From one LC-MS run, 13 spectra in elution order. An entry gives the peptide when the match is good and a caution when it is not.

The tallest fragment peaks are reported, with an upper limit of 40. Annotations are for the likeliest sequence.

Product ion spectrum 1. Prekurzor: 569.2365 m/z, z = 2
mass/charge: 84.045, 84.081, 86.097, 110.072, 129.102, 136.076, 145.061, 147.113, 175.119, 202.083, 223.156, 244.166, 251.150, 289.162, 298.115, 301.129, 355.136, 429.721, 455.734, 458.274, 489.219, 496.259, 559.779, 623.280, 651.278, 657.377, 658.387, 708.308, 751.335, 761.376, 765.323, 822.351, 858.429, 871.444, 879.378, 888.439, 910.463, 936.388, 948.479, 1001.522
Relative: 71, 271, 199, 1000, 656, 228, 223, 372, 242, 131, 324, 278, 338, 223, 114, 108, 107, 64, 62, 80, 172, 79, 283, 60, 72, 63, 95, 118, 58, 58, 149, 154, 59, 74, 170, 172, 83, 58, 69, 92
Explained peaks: {"175.119": "y1+", "289.162": "y3+", "651.278": "y6+", "708.308": "y7+", "765.323": "y8+", "822.351": "y9+", "879.378": "y10+", "936.388": "y11+", "145.061": "b2+", "202.083": "b3+", "489.219": "y4-H2O+", "298.115": "b5-H2O+", "355.136": "b6-H2O+"}
Plausible peptides:
- SGGGGGGGGSW[+31.9898]GGR 85%
Protein match: Heterogeneous nuclear ribonucleoprotein A0 (Hnrnpa0, Q9CX86) | Observed mass: 1136.458 Da

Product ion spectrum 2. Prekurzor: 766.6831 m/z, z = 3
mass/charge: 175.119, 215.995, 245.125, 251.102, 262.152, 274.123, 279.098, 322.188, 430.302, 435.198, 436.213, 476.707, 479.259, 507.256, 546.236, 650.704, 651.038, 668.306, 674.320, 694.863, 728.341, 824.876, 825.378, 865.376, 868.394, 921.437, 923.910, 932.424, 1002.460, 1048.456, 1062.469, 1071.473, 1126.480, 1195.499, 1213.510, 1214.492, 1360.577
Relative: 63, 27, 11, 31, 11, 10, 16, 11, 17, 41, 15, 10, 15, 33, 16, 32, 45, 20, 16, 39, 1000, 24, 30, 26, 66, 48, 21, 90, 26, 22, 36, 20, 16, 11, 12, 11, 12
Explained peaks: {"175.119": "y1+", "262.152": "y2+", "436.213": "y4+", "507.256": "y5+", "824.876": "y17++", "868.394": "y18++", "932.424": "y19++", "728.341": "y21+++", "279.098": "b2+", "435.198": "b3+", "865.376": "b8+", "476.707": "b9++", "1126.480": "b11+", "1213.510": "b12+", "1360.577": "b13+", "1062.469": "b21++", "245.125": "y2-NH3+", "921.437": "y9-NH3+", "923.910": "y19-NH3++", "546.236": "b4-NH3+", "1195.499": "b12-H2O+", "251.102": "a2+", "825.378": "y17++ 13C"}
Plausible peptides:
- DYRQSSGASSSSFSSSR[+14.0157]ASSSR 85%
Protein match: ATP-dependent RNA helicase DDX3X (Ddx3x, Q62167) | Observed mass: 2297.027 Da

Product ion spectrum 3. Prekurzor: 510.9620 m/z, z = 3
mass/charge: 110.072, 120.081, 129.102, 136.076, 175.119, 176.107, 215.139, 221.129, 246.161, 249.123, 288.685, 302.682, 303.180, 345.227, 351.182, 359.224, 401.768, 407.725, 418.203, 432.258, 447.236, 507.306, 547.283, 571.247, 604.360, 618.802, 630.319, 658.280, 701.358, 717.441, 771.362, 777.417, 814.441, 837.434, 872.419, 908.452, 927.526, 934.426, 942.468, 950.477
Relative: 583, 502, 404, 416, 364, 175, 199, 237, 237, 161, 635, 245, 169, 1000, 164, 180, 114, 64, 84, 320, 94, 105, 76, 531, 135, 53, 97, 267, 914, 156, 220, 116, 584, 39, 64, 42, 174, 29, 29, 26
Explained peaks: {"175.119": "y1+", "432.258": "y4+", "547.283": "y5+", "630.319": "y6+", "701.358": "y7+", "351.182": "y7++", "814.441": "y8+", "407.725": "y8++", "927.526": "y9+", "604.360": "b6+", "302.682": "b6++", "717.441": "b7+", "359.224": "b7++", "110.072": "H immonium"}
Plausible peptides:
- HGKAPILIAT[-18.0106]DVASR 85%
- HGKAPILIATD[-18.0106]VASR 5%
Protein match: Probable ATP-dependent RNA helicase DDX5 (Ddx5, Q61656) | Observed mass: 1529.864 Da

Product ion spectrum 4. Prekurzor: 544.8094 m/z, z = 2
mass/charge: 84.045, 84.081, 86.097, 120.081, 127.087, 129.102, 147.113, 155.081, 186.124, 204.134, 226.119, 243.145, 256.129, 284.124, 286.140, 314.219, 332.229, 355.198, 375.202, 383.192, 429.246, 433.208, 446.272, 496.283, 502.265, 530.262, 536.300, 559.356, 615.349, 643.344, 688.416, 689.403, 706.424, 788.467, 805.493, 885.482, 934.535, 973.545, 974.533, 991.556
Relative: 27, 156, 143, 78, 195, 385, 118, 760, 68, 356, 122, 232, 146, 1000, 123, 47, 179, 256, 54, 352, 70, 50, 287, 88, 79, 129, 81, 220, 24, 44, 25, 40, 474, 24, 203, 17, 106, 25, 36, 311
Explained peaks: {"147.113": "y1+", "204.134": "y2+", "332.229": "y3+", "446.272": "y4+", "559.356": "y5+", "706.424": "y6+", "805.493": "y7+", "934.535": "y8+", "991.556": "y9+", "496.283": "y9++", "155.081": "b2+", "284.124": "b3+", "383.192": "b4+", "530.262": "b5+", "643.344": "b6+", "885.482": "b8+", "129.102": "y1-H2O+", "186.124": "y2-H2O+", "314.219": "y3-H2O+", "429.246": "y4-NH3+", "689.403": "y6-NH3+", "788.467": "y7-NH3+", "973.545": "y9-H2O+", "974.533": "y9-NH3+", "127.087": "a2+", "256.129": "a3+", "355.198": "a4+", "502.265": "a5+", "615.349": "a6+", "536.300": "precursor-NH3++", "243.145": "int NK", "286.140": "int GEV", "375.202": "int FIN", "433.208": "int GEVF", "84.045": "E-H2O immonium", "84.081": "K-NH3 immonium", "86.097": "L/I immonium", "120.081": "F immonium"}
Plausible peptides:
- PGEVFINKGK 99%
Protein match: Splicing factor, proline- and glutamine-rich (Sfpq, Q8VIJ6) | Observed mass: 1087.604 Da

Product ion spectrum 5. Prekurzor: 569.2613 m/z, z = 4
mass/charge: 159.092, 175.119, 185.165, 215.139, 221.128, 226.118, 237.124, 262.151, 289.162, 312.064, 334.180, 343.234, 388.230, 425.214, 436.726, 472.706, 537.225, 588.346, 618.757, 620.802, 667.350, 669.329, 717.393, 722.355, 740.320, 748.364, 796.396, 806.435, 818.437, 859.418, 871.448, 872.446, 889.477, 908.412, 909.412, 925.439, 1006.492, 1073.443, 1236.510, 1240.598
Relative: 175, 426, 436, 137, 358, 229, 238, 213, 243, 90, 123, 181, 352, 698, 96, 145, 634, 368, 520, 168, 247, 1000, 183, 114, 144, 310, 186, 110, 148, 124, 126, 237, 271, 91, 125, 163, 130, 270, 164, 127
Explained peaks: {"175.119": "y1+", "262.151": "y2+", "425.214": "y3+", "667.350": "y5+", "334.180": "y5++", "796.396": "y6+", "925.439": "y7+", "472.706": "b8++", "1073.443": "b9+", "537.225": "b9++", "1236.510": "b10+", "618.757": "b10++", "908.412": "y7-NH3+"}
Plausible peptides:
- [-18.0106]-EDHGRGYFEYIEENKYSR 60%
Observed mass: 2273.016 Da

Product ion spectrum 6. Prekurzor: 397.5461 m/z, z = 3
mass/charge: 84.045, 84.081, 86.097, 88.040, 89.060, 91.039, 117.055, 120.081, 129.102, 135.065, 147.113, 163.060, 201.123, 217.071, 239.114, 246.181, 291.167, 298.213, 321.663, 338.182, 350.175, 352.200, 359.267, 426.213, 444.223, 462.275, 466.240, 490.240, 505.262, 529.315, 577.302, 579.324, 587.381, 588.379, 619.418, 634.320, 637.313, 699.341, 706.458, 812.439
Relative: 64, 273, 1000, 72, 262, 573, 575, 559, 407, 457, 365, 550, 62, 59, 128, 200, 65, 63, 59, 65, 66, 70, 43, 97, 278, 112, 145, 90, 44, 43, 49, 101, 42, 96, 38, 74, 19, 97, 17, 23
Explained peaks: {"147.113": "y1+", "246.181": "y2+", "359.267": "y3+", "462.275": "y4+", "577.302": "y5+", "634.320": "y6+", "444.223": "b4+", "129.102": "y1-H2O+", "426.213": "b4-H2O+", "84.045": "a1+", "84.081": "K-NH3 immonium", "86.097": "L/I immonium", "88.040": "D immonium", "120.081": "F immonium"}
Plausible peptides:
- [-18.0106]-EFKGLGDCLVK 65%
Observed mass: 1189.616 Da

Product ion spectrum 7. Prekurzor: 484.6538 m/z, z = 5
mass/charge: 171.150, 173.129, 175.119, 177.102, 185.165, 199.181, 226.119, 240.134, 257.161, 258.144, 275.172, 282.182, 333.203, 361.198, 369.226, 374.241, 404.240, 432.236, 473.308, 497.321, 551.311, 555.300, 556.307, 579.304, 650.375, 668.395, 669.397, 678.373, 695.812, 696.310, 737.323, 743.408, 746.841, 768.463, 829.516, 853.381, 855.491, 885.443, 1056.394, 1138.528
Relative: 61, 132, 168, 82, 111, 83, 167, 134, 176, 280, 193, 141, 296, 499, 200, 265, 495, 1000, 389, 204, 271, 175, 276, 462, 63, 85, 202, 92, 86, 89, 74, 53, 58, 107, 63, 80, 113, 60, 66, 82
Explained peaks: {"275.172": "y2+", "374.241": "y3+", "473.308": "y4+", "829.516": "y7+", "361.198": "b3+", "432.236": "b4+", "579.304": "b5+", "678.373": "b6+", "1138.528": "b10+", "695.812": "b12++", "853.381": "b15++", "257.161": "y2-H2O+", "258.144": "y2-NH3+", "333.203": "a3+", "404.240": "a4+", "551.311": "a5+", "650.375": "a6+", "696.310": "b12++ 13C"}
Plausible peptides:
- RGFAFVT[-18.0106]FDDHDTVDKIVVQK 55%
- RGFAFVTFD[-18.0106]DHDTVDKIVVQK 15%
- RGFAFVTFDD[-18.0106]HDTVDKIVVQK 15%
Observed mass: 2418.233 Da

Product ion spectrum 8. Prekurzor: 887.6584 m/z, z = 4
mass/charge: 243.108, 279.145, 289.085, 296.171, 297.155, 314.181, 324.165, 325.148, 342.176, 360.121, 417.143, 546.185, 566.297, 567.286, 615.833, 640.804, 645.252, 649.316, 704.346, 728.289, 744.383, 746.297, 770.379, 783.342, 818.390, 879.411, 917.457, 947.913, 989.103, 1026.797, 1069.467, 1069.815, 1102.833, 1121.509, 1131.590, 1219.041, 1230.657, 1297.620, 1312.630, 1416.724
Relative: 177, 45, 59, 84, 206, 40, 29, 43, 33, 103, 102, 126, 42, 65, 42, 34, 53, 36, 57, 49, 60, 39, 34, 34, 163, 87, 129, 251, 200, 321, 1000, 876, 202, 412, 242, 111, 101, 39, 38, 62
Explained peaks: {"783.342": "y15++", "947.913": "y18++", "1069.467": "y20++", "1219.041": "y22++", "1121.509": "y30+++", "243.108": "b3+", "342.176": "b4+", "1297.620": "b11+", "649.316": "b11++", "324.165": "b4-H2O+", "325.148": "b4-NH3+", "566.297": "b6-H2O+", "640.804": "b11-NH3++", "818.390": "b14-H2O++", "314.181": "a4+", "297.155": "int AGS[-18.0106]V"}
Plausible peptides:
- ANGVEINREQWIQDAEECDRAGS[-18.0106]VATCQAVM[+15.9949]R 10%
- ANGVEINREQWIQDAEECD[-18.0106]RAGSVATCQAVM[+15.9949]R 10%
- ANGVEINREQWIQDAEECDRAGSVAT[-18.0106]CQAVM[+15.9949]R 10%
Observed mass: 3546.604 Da

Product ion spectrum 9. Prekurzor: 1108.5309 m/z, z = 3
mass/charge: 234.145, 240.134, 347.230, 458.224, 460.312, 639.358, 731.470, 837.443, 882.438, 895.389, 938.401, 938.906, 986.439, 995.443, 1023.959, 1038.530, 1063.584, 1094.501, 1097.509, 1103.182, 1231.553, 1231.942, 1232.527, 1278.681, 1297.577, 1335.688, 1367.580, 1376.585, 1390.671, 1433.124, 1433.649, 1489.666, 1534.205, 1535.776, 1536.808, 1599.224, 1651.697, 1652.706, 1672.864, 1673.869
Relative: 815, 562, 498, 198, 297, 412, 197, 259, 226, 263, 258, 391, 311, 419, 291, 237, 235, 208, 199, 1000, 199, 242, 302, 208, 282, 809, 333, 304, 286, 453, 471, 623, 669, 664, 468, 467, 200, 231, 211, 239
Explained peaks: no assignments
Plausible peptides: not identified
Observed mass: 3322.571 Da

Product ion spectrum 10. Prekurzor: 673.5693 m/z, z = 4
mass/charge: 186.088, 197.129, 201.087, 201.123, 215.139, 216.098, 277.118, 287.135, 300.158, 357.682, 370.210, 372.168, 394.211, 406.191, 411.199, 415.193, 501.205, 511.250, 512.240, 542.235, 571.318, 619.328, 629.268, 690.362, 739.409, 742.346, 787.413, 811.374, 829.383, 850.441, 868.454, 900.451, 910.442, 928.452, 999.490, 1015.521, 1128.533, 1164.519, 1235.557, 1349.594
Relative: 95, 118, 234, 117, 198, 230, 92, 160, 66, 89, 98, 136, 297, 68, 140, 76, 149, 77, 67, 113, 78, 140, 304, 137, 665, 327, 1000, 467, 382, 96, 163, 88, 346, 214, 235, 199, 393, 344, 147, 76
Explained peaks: {"619.328": "y5+", "690.362": "y6+", "1164.519": "y10+", "1235.557": "y11+", "1349.594": "y12+", "372.168": "b3+", "501.205": "b4+", "629.268": "b5+", "742.346": "b6+", "829.383": "b7+", "415.193": "b7++", "928.452": "b8+", "999.490": "b9+", "1128.533": "b10+", "811.374": "b7-H2O+", "406.191": "b7-H2O++", "910.442": "b8-H2O+", "186.088": "int NA", "197.129": "int IT-H2O", "201.087": "int AE", "201.123": "int LS", "215.139": "int IT", "216.098": "int TN", "287.135": "int TNA"}
Plausible peptides:
- AYHEQLSVAEITNACFE[-18.0106]P[+15.9949]ANQMVK 25%
- AYHEQLSVAEITNACFE[-18.0106]PANQM[+15.9949]VK 15%
Observed mass: 2690.248 Da

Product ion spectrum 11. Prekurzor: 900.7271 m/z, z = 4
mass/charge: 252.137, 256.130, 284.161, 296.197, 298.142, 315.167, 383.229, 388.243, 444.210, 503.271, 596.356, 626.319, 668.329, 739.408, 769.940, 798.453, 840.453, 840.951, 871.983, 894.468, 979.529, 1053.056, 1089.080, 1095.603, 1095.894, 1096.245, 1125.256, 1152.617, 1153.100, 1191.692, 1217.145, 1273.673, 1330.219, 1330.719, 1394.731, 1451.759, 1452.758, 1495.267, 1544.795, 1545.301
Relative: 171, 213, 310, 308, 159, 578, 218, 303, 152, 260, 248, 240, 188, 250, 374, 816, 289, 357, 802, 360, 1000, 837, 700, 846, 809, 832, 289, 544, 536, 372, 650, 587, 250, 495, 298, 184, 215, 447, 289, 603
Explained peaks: {"388.243": "y3+", "503.271": "y4+", "252.137": "y4++", "769.940": "y14++", "798.453": "y15++", "871.983": "y16++", "979.529": "y18++", "1053.056": "y19++", "1152.617": "y21++", "1217.145": "y22++", "1273.673": "y23++", "1330.219": "y24++", "1394.731": "y25++", "1451.759": "y26++", "1495.267": "y27++", "1544.795": "y28++", "315.167": "b3+", "298.142": "b3-NH3+", "284.161": "int SPV", "296.197": "int PVV", "383.229": "int SPVV", "444.210": "int SNEL", "626.319": "int PVVSNE", "1330.719": "y24++ 13C", "1545.301": "y28++ 13C"}
Plausible peptides:
- NLSPVVSNELLEQAFSQFGPVEKAVVVVDDRGR as its M+1 isotope 98%
Protein match: Paraspeckle component 1 (Pspc1, Q8R326) | Observed mass: 3598.879 Da (M+1 peak)

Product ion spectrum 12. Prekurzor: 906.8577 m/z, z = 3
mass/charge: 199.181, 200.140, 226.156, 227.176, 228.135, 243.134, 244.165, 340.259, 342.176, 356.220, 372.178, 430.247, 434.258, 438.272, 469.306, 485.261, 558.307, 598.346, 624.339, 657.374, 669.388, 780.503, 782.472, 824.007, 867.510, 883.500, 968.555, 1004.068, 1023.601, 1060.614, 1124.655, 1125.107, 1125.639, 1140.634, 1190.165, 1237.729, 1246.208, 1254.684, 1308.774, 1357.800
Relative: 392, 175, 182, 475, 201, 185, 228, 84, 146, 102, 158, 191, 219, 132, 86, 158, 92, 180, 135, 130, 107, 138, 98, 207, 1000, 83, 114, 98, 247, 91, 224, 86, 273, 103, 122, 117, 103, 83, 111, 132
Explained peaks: {"244.165": "y2+", "430.247": "y3+", "558.307": "y4+", "657.374": "y5+", "867.510": "y7+", "434.258": "y7++", "1023.601": "y9+", "1124.655": "y10+", "1237.729": "y11+", "1308.774": "y12+", "824.007": "y15++", "968.555": "y18++", "1004.068": "y19++", "1060.614": "y20++", "1246.208": "y23++", "227.176": "b2+", "340.259": "b3+", "469.306": "b4+", "598.346": "b5+", "782.472": "b7+", "226.156": "y2-H2O+", "199.181": "a2+", "200.140": "int VQ-CO", "228.135": "int VQ", "243.134": "int LE", "356.220": "int LLE", "372.178": "int LEE", "438.272": "int PIVQ", "485.261": "int LLEE"}
Plausible peptides:
- ILLEELASSDPKLALTGVPIVQWPK as its M+1 isotope 99%
Protein match: Lysine-specific demethylase 2A (Kdm2a, P59997) | Observed mass: 2717.551 Da (M+1 peak)

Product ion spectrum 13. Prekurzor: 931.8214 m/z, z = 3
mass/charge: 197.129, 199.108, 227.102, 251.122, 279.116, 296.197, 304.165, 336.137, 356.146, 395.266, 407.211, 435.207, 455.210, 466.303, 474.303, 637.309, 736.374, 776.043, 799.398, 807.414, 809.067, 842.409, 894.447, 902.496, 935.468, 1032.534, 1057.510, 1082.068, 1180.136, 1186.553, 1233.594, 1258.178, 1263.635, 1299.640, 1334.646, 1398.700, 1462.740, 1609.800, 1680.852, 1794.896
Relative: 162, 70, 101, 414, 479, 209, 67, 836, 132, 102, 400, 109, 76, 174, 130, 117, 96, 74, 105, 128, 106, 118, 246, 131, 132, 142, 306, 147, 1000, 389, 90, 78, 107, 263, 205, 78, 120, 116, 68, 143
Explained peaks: {"474.303": "y4+", "902.496": "y8+", "1233.594": "y11+", "1334.646": "y12+", "1462.740": "y13+", "1609.800": "y14+", "1680.852": "y15+", "1794.896": "y16+", "1032.534": "y19++", "1082.068": "y20++", "1180.136": "y22++", "1258.178": "y24++", "279.116": "b2+", "336.137": "b3+", "435.207": "b4+", "251.122": "a2+", "407.211": "a4+", "197.129": "int VP", "296.197": "int VPV", "304.165": "int FGV", "395.266": "int VPVV", "466.303": "int PVVVA"}
Plausible peptides:
- MFGVPVVVAVNAFKTDTDAELDLVSR 75%
Observed mass: 2792.442 Da

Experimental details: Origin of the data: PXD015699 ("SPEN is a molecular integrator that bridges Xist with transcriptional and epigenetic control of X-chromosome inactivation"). Organism: Mus musculus. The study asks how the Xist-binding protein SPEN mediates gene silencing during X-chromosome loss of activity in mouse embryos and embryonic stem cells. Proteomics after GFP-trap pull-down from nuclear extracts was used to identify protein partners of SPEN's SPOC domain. Conditions of this sample: material: nuclear extract; extract: GFP-trap immunoprecipitate. Enzymatic digestion was performed using trypsin. Mass spectrometer Q Exactive HF-X, fragmentation HCD.